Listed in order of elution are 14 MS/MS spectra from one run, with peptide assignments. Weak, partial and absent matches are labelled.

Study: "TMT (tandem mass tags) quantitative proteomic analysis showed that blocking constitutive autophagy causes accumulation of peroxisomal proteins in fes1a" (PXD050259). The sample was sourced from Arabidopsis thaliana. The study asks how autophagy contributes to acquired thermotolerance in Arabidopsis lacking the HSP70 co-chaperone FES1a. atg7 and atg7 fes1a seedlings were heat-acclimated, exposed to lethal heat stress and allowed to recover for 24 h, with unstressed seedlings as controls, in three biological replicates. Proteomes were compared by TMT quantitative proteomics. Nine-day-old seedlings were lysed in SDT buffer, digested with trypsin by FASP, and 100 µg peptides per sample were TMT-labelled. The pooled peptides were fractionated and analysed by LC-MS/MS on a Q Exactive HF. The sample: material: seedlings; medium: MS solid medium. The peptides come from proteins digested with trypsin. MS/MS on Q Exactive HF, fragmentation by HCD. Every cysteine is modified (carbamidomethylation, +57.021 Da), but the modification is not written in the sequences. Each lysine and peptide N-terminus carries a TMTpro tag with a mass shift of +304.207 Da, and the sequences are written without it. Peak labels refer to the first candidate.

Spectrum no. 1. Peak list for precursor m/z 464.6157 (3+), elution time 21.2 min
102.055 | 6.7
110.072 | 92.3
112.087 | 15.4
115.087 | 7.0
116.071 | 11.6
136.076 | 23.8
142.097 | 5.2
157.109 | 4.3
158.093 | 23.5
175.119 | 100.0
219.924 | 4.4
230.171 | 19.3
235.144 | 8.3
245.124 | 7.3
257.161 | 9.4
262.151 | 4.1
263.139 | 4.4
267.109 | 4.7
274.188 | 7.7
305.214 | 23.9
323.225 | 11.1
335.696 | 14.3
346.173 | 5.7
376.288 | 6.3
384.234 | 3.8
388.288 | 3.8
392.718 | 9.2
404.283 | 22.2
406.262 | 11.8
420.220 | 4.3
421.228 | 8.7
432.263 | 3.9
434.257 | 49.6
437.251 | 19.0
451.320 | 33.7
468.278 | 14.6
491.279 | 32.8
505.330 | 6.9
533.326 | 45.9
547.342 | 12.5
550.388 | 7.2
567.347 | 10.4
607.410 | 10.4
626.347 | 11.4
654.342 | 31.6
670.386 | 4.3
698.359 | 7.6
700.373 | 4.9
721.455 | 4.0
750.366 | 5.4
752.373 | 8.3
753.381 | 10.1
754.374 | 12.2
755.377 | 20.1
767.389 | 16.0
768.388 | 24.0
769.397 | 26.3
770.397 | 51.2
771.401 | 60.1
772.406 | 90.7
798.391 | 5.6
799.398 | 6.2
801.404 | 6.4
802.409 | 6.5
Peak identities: y1 451.320, y2 550.388, y3 607.410, y4 721.455, b1 404.283, b2 533.326, b3 670.386, b3²⁺ 335.696, b4²⁺ 392.718, b5²⁺ 421.228, a1 376.288, a2 505.330, immonium E 102.055, immonium H 110.072, tag ion 305.214
Top hit: VEHNGVK picked at isotope +1 99%
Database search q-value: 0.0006
Neutral mass: 1390.825 Da (M+1 peak)

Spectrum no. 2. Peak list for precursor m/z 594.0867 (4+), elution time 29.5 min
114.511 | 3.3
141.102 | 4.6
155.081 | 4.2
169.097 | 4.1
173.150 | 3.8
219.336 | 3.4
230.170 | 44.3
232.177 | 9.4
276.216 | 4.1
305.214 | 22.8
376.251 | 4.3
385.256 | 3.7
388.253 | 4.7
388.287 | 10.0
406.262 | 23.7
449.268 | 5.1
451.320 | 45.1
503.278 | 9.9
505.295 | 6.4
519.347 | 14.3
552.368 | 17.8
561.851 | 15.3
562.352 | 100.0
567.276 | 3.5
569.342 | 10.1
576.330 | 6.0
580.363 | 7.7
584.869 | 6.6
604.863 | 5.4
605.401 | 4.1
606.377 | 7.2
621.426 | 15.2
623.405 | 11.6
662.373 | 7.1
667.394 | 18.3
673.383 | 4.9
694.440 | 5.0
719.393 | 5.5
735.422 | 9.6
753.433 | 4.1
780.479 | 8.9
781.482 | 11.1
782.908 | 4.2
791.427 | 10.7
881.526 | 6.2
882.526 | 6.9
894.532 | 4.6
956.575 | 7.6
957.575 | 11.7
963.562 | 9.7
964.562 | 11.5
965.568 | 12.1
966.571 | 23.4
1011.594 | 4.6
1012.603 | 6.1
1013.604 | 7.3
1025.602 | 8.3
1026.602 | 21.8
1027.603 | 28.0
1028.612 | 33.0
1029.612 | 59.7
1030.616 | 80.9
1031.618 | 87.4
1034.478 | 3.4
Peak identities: y1 451.320, y2 552.368, y3 623.405, y4 694.440, b1 376.251, b2 505.295, b3 576.330, b5²⁺ 569.342, b6²⁺ 604.863, b7²⁺ 662.373, b8²⁺ 719.393, b10²⁺ 791.427, y3-NH3 606.377, b10-NH3²⁺ 782.908, tag ion 305.214
Top hit: AEAEKADNSGPAATK picked at isotope +1 99%
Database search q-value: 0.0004
Protein: Small ribosomal subunit protein RACK1z (RACK1A, O24456)
Neutral mass: 2372.318 Da (M+1 peak)

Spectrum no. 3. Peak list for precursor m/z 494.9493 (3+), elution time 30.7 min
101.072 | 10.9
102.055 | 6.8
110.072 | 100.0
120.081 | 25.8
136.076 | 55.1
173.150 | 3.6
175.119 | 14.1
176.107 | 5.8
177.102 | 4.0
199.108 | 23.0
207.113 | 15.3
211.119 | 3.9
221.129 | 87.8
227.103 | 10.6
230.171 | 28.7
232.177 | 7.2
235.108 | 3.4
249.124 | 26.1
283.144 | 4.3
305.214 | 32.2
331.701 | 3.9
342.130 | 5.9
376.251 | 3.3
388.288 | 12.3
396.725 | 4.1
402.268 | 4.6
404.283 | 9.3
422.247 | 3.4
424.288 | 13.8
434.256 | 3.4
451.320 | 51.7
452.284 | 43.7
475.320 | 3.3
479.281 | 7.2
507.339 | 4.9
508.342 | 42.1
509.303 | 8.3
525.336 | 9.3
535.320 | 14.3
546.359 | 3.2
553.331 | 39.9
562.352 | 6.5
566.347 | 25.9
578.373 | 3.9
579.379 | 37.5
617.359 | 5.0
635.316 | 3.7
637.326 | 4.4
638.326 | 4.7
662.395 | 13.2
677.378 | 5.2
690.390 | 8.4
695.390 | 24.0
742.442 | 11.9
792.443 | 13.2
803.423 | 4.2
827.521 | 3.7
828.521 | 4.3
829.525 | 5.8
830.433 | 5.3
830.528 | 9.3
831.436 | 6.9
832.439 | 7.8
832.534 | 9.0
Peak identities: y1 451.320, y2 566.347, y3 695.390, y4 792.443, y4²⁺ 396.725, b1 452.284, b2 553.331, b3 690.390, y3-H2O 677.378, b2-H2O 535.320, a1 424.288, a2 525.336, a3 662.395, int. PED 342.130, immonium E 102.055, immonium H 110.072, immonium F 120.081, tag ion 305.214
Top hit: FTHPEDK picked at isotope +1 99%
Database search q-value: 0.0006
Neutral mass: 1481.826 Da (M+1 peak)

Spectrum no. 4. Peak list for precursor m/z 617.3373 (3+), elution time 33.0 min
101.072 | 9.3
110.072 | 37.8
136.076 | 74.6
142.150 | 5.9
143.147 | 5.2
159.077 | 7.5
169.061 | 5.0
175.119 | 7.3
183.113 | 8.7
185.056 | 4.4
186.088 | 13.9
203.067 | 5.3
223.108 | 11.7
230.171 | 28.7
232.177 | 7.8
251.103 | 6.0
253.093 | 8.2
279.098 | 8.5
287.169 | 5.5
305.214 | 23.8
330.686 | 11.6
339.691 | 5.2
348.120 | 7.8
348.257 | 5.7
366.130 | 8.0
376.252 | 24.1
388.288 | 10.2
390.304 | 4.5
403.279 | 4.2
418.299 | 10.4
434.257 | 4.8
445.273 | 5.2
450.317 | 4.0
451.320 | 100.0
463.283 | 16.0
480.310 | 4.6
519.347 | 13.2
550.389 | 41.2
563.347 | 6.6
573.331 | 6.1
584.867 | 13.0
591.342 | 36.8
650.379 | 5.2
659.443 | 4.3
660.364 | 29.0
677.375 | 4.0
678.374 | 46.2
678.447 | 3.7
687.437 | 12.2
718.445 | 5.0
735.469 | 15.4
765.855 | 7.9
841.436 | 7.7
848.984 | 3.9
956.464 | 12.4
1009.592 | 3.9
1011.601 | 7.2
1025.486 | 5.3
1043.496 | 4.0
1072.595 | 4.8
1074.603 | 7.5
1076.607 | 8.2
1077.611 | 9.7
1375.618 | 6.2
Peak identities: y1 451.320, y2 550.389, y3 678.447, y4 735.469, b1 376.252, b2 463.283, b3 591.342, b4 678.374, b5 841.436, b6 956.464, b7 1043.496, y4-NH3 718.445, b2-H2O 445.273, b3-H2O 573.331, b4-H2O 660.364, b7-H2O 1025.486, a1 348.257, a3 563.347, a4 650.379, int. SA 159.077, int. DS-H2O 185.056, int. GQ 186.088, int. DS 203.067, int. SY-CO 223.108, int. SY 251.103, int. YD 279.098, int. SYD-H2O 348.120, int. SYD 366.130, immonium Q 101.072, immonium Y 136.076, tag ion 305.214
Top hit: ASQSYDSAGQVK picked at isotope +1 99%
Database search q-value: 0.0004
Neutral mass: 1848.990 Da (M+1 peak)

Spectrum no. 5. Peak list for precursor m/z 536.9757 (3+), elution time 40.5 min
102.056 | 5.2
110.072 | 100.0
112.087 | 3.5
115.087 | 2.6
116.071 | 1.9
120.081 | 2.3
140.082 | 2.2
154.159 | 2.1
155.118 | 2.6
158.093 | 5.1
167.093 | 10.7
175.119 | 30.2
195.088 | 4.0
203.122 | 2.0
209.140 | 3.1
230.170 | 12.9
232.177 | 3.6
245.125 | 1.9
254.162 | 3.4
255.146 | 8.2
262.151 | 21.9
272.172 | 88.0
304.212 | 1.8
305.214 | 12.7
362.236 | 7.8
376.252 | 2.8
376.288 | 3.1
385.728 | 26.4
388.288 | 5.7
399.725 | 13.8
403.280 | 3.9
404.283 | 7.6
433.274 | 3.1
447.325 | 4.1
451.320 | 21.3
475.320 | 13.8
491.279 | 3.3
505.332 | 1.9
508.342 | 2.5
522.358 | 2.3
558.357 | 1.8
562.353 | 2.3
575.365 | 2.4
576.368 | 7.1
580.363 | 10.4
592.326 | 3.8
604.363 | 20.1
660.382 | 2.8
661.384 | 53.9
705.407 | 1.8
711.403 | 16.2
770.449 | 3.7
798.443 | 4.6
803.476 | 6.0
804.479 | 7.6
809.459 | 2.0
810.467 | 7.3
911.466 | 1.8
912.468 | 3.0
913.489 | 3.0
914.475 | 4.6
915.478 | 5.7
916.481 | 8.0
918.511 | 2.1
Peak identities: y1 451.320, y2 580.363, y3 711.403, y4 810.467, b1 362.236, b2 475.320, b3 604.363, b4 661.384, b5 798.443, b5²⁺ 399.725, y2-H2O 562.353, a2 447.325, a3 576.368, a5 770.449, int. GH-CO 167.093, int. GH 195.088, immonium E 102.056, immonium H 110.072, tag ion 305.214
Top hit: GLEGHVMEK picked at isotope +1 99%
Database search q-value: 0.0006
Neutral mass: 1607.905 Da (M+1 peak)

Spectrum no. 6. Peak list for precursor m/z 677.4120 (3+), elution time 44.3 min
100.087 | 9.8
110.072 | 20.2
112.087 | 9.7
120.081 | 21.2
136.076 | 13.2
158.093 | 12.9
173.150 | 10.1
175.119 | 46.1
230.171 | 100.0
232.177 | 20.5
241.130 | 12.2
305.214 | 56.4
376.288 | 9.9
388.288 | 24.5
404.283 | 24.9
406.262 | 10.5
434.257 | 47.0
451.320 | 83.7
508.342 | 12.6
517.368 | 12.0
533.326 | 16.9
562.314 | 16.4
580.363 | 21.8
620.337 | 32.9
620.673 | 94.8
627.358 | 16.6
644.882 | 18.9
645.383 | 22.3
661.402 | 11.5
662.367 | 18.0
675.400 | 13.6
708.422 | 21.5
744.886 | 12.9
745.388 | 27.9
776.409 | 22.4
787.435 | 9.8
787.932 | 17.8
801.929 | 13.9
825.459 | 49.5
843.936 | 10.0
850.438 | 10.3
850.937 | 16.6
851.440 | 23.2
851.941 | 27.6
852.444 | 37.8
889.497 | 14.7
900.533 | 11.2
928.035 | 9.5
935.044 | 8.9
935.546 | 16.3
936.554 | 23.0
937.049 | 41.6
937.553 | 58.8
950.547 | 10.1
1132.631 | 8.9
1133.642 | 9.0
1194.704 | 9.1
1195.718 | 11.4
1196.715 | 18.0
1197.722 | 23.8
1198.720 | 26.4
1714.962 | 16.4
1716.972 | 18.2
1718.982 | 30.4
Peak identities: y1 451.320, y2 580.363, y3 708.422, b1 434.257, b2 533.326, b3 662.367, b4 776.409, b5 889.497, b6²⁺ 661.402, a1 406.262, tag ion 305.214
Top hit: EVENLKQEK picked at isotope +1 99%
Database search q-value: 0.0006
Neutral mass: 2029.214 Da (M+1 peak)

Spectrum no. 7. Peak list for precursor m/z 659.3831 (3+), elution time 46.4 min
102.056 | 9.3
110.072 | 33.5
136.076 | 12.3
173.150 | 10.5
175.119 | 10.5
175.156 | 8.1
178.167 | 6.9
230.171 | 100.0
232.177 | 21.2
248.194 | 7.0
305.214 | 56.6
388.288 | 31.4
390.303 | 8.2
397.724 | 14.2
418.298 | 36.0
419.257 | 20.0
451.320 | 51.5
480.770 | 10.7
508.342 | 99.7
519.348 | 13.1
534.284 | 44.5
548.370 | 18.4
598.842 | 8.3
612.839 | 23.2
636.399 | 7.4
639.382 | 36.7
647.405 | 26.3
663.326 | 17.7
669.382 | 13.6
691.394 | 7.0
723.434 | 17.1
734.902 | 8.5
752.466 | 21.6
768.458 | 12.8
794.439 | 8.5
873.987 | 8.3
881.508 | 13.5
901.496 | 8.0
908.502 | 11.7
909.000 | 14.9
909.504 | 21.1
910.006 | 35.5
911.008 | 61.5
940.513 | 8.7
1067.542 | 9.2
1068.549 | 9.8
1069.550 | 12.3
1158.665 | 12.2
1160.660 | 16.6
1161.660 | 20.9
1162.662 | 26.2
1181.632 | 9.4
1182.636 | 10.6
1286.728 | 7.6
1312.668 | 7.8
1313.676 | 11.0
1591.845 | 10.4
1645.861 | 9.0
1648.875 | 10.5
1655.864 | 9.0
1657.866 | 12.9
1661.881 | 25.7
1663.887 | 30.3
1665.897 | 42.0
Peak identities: y1 451.320, y2 508.342, y3 639.382, y4 752.466, y5 881.508, b1 419.257, b2 534.284, b3 663.326, b5²⁺ 612.839, b6²⁺ 669.382, b7²⁺ 734.902, int. EKE 691.394, immonium E 102.056, tag ion 305.214
Top hit: NDEKELMGK 99%
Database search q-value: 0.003
Protein: Elongation factor 2 (LOS1, Q9ASR1)
Neutral mass: 1975.127 Da

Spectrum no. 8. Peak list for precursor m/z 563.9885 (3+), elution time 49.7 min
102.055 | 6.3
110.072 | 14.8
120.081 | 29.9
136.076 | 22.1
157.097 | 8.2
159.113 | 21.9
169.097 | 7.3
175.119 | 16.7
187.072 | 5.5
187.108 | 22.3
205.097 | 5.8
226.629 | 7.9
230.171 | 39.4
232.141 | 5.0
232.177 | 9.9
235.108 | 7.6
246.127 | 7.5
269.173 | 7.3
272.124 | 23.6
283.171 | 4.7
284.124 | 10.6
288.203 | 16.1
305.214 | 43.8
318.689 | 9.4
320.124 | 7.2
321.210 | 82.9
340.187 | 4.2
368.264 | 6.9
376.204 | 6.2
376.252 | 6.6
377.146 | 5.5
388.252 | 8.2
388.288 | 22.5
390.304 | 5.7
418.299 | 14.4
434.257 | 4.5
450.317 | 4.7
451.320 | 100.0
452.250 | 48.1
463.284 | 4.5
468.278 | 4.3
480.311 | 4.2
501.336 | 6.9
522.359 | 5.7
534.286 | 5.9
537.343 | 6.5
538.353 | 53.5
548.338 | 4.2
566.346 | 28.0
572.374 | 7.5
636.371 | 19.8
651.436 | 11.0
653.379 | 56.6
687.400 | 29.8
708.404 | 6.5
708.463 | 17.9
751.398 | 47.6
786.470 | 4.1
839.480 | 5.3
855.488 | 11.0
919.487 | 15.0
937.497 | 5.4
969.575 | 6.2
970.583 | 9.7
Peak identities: y1 451.320, y2 566.346, y3 653.379, y5 839.480, b1 452.250, b3 636.371, b4 751.398, b6 937.497, y2-H2O 548.338, b2-CH4SO 501.336, b3-CH4SO 572.374, b4-CH4SO 687.400, b5-CH4SO 786.470, b6-H2O 919.487, a2 537.343, tag ion 305.214
Top hit: M[+15.9949]IADVSVSDK picked at isotope +1 99%
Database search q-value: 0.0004
Neutral mass: 1688.944 Da (M+1 peak)

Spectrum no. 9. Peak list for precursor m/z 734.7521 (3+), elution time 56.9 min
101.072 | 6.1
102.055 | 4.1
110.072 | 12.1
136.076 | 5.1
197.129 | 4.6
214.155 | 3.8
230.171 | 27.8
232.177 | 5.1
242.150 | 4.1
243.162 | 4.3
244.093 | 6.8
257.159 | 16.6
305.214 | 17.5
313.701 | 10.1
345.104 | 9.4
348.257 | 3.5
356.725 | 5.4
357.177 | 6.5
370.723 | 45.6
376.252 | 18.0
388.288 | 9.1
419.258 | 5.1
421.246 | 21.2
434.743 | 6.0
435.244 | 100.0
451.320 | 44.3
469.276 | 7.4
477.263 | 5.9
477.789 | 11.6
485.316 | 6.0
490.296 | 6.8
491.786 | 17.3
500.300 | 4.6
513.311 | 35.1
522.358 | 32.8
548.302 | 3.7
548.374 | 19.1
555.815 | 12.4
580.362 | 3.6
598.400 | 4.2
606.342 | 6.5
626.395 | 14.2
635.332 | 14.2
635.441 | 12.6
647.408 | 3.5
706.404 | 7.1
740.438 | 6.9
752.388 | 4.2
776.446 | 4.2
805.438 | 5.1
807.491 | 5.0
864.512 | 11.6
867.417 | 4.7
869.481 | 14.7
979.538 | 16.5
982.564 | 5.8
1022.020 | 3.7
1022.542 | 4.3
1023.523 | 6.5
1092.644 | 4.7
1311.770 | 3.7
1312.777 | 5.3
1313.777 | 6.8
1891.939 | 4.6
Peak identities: y1 451.320, y2 522.358, y3 635.441, y5 807.491, y6 864.512, y7 979.538, b1 376.252, b2 513.311, b2²⁺ 257.159, b3 626.395, b3²⁺ 313.701, b4 740.438, b4²⁺ 370.723, b5 869.481, b5²⁺ 435.244, b6 982.564, b6²⁺ 491.786, b7²⁺ 555.815, a1 348.257, a2 485.316, a3 598.400, int. IQ-CO 214.155, int. IQ 242.150, int. NE 244.093, int. N[+0.9840]GGD 345.104, int. LNE 357.177, immonium Q 101.072, immonium E 102.055, immonium H 110.072, tag ion 305.214
Top hit: AHLNEIQIN[+0.9840]GGDIAK 90%
Neutral mass: 2201.234 Da

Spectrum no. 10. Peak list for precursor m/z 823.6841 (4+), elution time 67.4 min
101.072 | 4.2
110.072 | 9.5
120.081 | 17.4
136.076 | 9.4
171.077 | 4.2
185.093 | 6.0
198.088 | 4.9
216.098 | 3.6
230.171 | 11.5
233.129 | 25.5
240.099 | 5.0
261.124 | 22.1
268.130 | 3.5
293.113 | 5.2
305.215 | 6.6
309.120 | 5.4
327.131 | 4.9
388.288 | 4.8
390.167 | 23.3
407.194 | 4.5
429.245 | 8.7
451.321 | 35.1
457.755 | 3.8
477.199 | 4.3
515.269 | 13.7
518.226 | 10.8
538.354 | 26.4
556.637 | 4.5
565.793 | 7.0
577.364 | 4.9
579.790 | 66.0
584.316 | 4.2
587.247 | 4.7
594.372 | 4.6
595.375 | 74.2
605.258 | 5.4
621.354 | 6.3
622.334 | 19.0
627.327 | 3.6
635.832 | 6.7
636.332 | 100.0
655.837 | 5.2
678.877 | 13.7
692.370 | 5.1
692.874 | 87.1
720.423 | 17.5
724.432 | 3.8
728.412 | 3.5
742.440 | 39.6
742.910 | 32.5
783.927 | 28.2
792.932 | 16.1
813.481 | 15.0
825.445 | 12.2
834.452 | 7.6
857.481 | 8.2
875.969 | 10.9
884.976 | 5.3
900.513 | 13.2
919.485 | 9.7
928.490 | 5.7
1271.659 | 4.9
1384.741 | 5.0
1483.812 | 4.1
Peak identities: y1 451.321, y2 538.354, y3 595.375, y4 742.440, y5 813.481, y6 900.513, b3 621.354, b4 720.423, b5 857.481, b5²⁺ 429.245, b6²⁺ 457.755, b7²⁺ 515.269, b8²⁺ 579.790, b9 1271.659, b9²⁺ 636.332, b10 1384.741, b10²⁺ 692.874, b11 1483.812, b12²⁺ 792.932, y3-H2O 577.364, y4-H2O 724.432, b9-H2O²⁺ 627.327, b12-H2O²⁺ 783.927, b13-H2O²⁺ 834.452, b14-H2O²⁺ 884.976, b15-H2O²⁺ 928.490, int. SP 185.093, int. TN-H2O 198.088, int. TN 216.098, int. PY-CO 233.129, int. PY 261.124, int. YE 293.113, int. PYE 390.167, int. SPYE 477.199, int. PYEQ 518.226, int. PYEQS 605.258, immonium Q 101.072, immonium H 110.072, immonium F 120.081, immonium Y 136.076, tag ion 305.215
Top hit: TTNVHGDELIVTTTSPYEQSAFGSK picked at isotope +1 98%
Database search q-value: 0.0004
Neutral mass: 3290.707 Da (M+1 peak)

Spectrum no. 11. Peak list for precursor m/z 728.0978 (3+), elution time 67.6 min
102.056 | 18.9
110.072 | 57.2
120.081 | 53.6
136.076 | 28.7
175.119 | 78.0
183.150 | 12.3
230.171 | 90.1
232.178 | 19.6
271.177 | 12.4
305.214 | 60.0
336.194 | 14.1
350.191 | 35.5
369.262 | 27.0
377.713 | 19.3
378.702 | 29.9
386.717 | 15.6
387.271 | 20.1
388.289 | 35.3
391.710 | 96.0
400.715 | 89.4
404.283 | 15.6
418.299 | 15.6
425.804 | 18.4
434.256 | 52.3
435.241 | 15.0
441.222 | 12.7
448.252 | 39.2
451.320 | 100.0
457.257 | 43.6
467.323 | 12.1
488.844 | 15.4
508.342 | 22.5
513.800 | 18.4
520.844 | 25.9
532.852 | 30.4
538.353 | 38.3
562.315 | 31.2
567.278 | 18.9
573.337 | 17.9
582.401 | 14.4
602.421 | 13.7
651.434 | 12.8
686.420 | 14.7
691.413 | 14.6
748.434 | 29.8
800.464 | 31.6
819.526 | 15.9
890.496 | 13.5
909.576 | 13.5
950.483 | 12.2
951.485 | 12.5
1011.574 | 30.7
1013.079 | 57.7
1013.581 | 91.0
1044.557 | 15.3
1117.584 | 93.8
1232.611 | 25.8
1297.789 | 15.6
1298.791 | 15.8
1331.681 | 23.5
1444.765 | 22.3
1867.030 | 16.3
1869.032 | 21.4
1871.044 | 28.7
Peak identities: y1 175.119, y3 387.271, y5 573.337, y6 686.420, y7 800.464, y10 1117.584, y11 1232.611, y12 1331.681, y13 1444.765, b1²⁺ 369.262, b2²⁺ 425.804, b4²⁺ 532.852, b7²⁺ 691.413, b8²⁺ 748.434, y2-NH3 271.177, immonium E 102.056, tag ion 305.214
Top hit: KIVDSTENLGEVLR picked at isotope +1 99%
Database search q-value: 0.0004
Neutral mass: 2181.272 Da (M+1 peak)

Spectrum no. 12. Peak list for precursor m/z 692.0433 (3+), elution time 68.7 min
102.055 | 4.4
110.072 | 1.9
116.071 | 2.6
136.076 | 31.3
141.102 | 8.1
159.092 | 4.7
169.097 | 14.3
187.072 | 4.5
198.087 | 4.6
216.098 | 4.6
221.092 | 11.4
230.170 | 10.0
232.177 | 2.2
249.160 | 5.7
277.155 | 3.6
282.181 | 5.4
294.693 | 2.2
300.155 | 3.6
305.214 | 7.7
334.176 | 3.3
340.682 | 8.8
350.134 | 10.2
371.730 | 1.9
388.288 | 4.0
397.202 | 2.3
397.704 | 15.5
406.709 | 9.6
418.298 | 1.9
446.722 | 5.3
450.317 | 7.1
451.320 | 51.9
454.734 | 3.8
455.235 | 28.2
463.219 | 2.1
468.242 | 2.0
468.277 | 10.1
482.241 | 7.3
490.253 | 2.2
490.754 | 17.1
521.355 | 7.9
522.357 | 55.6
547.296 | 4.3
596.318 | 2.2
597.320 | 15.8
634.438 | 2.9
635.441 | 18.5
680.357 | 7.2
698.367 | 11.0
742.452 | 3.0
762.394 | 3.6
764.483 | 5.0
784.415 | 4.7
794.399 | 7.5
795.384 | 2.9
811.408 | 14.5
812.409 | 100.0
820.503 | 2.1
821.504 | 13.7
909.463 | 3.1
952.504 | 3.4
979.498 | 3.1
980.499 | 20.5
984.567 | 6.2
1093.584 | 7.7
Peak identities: y1 451.320, y2²⁺ 294.693, y4 742.452, y4²⁺ 371.730, b1 418.298, b5 762.394, b13²⁺ 812.409, immonium E 102.055, immonium H 110.072, immonium W 159.092, tag ion 305.214
Top hit: IGN[+0.9840]GDWAAELPGHK 25%; or something unlisted 75%
Neutral mass: 2073.108 Da

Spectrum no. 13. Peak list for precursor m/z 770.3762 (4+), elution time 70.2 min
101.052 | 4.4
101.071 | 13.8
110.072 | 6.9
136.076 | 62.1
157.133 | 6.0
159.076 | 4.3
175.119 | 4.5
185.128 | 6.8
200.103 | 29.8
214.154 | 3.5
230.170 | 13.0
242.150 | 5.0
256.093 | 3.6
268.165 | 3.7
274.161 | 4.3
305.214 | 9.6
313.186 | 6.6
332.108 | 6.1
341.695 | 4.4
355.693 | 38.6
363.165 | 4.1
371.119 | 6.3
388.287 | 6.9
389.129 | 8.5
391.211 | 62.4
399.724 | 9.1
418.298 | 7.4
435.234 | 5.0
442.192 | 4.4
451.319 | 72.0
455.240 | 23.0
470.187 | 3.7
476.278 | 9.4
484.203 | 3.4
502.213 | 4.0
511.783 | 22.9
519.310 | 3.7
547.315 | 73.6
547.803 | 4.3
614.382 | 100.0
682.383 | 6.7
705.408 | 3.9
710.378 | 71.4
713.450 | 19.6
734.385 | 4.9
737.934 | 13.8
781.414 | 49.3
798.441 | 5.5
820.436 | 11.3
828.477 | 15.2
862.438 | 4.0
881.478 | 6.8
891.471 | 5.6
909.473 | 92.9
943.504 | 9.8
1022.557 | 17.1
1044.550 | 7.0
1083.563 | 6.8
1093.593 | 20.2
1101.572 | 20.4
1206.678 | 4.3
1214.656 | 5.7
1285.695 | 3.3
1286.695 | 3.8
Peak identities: y1 175.119, y3 435.234, y6 734.385, y7 862.438, b1 418.298, b4 705.408, b5 820.436, b6 891.471, immonium Q 101.071, immonium H 110.072, immonium Y 136.076, tag ion 305.214
Top hit: ITADDAPGETWHM[+15.9949]VFSHQGEIPYR picked at isotope +1 75%; or something unlisted 25%
Neutral mass: 3077.476 Da (M+1 peak)

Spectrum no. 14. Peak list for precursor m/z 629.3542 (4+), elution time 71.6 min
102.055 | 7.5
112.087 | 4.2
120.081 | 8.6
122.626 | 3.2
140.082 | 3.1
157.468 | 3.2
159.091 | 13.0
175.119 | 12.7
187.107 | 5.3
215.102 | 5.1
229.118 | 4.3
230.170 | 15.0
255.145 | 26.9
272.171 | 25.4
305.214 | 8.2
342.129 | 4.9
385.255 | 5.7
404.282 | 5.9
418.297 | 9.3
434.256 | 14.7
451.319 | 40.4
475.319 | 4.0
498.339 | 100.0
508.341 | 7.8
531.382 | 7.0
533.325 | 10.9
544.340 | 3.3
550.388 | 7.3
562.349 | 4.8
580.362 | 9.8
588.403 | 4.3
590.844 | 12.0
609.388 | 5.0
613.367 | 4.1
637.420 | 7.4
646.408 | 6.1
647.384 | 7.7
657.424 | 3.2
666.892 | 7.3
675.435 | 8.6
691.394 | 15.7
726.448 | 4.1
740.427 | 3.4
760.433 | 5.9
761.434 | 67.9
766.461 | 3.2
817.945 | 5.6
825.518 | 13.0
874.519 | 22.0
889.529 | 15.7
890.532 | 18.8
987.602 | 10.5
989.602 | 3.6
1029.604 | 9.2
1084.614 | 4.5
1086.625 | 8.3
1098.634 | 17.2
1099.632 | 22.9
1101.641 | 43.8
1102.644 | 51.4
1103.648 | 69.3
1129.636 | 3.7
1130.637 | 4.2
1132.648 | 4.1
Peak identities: y1 451.319, y2 508.341, y3 609.388, y9²⁺ 666.892, y10²⁺ 740.427, b1 404.282, b2 475.319, b3 562.349, b4 691.394, b3-H2O 544.340, immonium E 102.055, immonium R-NH3 112.087, immonium F 120.081, tag ion 305.214
Top hit: VASEINDFPVREEITGK picked at isotope +2 85%; or something unlisted 15%
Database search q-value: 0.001
Neutral mass: 2513.388 Da (M+2 peak)